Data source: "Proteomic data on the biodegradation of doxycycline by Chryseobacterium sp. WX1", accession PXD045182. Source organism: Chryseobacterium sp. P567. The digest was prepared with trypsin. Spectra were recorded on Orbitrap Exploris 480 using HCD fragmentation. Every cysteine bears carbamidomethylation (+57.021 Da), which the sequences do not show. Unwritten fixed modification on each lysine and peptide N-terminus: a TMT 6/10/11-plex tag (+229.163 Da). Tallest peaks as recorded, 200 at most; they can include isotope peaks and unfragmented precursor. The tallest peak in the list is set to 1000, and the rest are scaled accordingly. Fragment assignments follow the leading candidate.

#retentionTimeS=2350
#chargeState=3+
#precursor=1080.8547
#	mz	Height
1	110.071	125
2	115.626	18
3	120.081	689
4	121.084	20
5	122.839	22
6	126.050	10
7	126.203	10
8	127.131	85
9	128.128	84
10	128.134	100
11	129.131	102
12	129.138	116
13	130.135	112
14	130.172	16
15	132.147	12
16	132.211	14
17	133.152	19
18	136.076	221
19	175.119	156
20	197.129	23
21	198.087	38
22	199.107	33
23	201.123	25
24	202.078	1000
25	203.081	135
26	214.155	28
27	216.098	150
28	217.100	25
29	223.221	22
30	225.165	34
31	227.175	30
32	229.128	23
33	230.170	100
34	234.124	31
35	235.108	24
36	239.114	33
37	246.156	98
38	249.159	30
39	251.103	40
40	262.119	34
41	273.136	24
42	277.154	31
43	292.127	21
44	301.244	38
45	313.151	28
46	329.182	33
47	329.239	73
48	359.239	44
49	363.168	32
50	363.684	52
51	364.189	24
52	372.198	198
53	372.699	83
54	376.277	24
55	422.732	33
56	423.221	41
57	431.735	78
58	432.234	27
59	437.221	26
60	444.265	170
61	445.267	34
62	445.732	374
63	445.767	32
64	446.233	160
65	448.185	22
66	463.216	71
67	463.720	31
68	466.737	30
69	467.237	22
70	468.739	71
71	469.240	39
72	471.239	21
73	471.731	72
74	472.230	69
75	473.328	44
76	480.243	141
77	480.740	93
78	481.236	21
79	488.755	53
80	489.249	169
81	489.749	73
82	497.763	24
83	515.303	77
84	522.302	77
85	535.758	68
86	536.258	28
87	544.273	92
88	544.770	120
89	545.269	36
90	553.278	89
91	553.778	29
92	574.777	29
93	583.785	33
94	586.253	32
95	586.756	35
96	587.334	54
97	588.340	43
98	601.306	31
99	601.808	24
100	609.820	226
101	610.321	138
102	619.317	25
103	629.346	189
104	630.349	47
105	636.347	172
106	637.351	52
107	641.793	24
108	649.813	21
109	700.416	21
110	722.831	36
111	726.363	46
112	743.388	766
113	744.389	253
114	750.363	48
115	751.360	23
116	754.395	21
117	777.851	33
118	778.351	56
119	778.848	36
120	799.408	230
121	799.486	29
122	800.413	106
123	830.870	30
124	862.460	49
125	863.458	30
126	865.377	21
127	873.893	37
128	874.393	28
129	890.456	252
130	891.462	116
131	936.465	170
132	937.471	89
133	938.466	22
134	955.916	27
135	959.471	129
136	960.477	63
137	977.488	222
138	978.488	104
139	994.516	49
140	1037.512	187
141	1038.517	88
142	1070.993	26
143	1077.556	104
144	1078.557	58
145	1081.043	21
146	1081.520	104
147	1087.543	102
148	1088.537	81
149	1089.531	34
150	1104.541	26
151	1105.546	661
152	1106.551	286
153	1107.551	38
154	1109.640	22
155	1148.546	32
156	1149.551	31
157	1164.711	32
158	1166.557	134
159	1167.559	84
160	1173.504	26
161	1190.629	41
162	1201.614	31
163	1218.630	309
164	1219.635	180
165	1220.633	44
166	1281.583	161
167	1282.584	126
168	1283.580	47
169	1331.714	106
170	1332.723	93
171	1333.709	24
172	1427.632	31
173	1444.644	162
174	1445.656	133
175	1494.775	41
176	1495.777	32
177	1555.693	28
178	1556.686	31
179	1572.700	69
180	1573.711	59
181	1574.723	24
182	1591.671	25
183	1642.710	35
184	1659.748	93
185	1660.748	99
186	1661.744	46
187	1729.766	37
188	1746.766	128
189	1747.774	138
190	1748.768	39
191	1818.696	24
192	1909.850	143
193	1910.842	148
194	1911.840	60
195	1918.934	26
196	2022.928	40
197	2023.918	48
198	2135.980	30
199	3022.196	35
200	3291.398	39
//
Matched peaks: 110.071 imm. H | 120.081 imm. F | 121.084 imm. F isotope | 127.131 reporter ion | 128.128 reporter ion | 128.134 reporter ion | 129.131 reporter ion | 129.138 reporter ion | 130.135 reporter ion | 136.076 imm. Y | 175.119 y1 | 198.087 internal SQ-H2O | 216.098 internal SQ | 217.100 internal SQ isotope | 227.175 internal II | 229.128 y2-NH3 | 230.170 whole tag | 234.124 internal NF-CO | 235.108 internal FS | 239.114 internal TH | 246.156 y2 | 249.159 internal IY-CO | 251.103 internal YS | 262.119 internal NF | 277.154 internal IY | 292.127 internal QY | 301.244 a1 | 329.182 internal SQI | 329.239 b1 | 359.239 y3 | 363.168 internal FSQ | 364.189 internal IYS | 444.265 b2 | 445.267 b2 isotope | 468.739 y7++ | 469.240 y7++ isotope | 515.303 b3 | 522.302 y4 | 574.777 y9-H2O++ | 583.785 y9++ | 619.317 y5-NH3 | 629.346 b4 | 630.349 b4 isotope | 636.347 y5 | 637.351 y5 isotope | 722.831 y11++ | 726.363 b5-NH3 | 743.388 b5 | 744.389 b5 isotope | 777.851 y12-H2O++ | 778.351 y12-NH3++ | 778.848 y12-NH3++ isotope | 799.408 y6 | 800.413 y6 isotope | 862.460 a6 | 863.458 a6 isotope | 865.377 y14-NH3++ | 873.893 y14++ | 874.393 y14++ isotope | 890.456 b6 | 891.462 b6 isotope | 936.465 y7 | 937.471 y7 isotope | 938.466 y7 2nd isotope | 959.471 b7-H2O | 960.477 b7-H2O isotope | 977.488 b7 | 978.488 b7 isotope | 1037.512 y8 | 1038.517 y8 isotope | 1077.556 a8 | 1078.557 a8 isotope | 1087.543 b8-H2O | 1088.537 b8-H2O isotope | 1089.531 b8-H2O 2nd isotope | 1105.546 b8 | 1106.551 b8 isotope | 1107.551 b8 2nd isotope | 1148.546 y9-H2O | 1149.551 y9-H2O isotope | 1166.557 y9 | 1167.559 y9 isotope | 1190.629 a9 | 1201.614 b9-NH3 | 1218.630 b9 | 1219.635 b9 isotope | 1220.633 b9 2nd isotope | 1281.583 y10 | 1282.584 y10 isotope | 1283.580 y10 2nd isotope | 1331.714 b10 | 1332.723 b10 isotope | 1427.632 y11-NH3 | 1444.644 y11 | 1445.656 y11 isotope | 1494.775 b11 | 1495.777 b11 isotope | 1555.693 y12-NH3 | 1556.686 y12-NH3 isotope | 1572.700 y12 | 1573.711 y12 isotope | 1574.723 y12 2nd isotope | 1642.710 y13-NH3 | 1659.748 y13 | 1660.748 y13 isotope | 1661.744 y13 2nd isotope | 1746.766 y14 | 1747.774 y14 isotope | 1748.768 y14 2nd isotope | 1909.850 y15 | 1910.842 y15 isotope | 1911.840 y15 2nd isotope | 2022.928 y16 | 2023.918 y16 isotope | 2135.980 y17
Top candidate: VDANNFSQIIYSSQYDETHYNYLAR
How sure: very high, 99%
Formula: C142[13C]4H211N36[15N]O47 | Theoretical neutral mass: 3239.5363 Da | Mass error: +1.9 ppm | Matched intensity: 68% | Bond coverage: 24 of 24 | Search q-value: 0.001 | Measured neutral mass: 3239.542 Da | Residues the ladder does not order: none